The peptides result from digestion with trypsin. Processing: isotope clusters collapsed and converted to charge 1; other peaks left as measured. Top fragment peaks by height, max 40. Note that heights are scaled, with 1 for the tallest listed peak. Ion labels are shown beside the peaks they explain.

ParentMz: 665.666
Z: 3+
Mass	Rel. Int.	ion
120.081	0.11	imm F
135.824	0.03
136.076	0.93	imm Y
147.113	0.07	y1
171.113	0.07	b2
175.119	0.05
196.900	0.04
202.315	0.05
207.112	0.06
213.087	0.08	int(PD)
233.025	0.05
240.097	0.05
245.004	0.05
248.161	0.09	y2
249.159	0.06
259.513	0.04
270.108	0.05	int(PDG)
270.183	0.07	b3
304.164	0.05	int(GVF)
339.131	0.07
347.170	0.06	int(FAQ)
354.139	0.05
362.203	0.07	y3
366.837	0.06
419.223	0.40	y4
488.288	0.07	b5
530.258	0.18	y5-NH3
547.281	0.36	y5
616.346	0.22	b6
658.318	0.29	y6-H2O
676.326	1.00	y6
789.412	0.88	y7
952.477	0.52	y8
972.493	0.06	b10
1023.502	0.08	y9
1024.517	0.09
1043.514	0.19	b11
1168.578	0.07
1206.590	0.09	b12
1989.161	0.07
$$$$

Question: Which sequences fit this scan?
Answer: LGVFAQPDGSAYLEQGNTK (confidence 0.99)

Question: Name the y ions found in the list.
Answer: y1, y2, y3, y4, y5, y6, y7, y8 and y9.

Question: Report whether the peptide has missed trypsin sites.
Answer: None.

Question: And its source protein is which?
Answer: Putative exosome complex component RRP41 (LOC113506358, A0A7E5WW03, Trichoplusia ni), residues 29 to 47.

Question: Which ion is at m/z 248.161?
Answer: mz=248.161; ion=y2; description=the last 2 residues (TK), charge 1+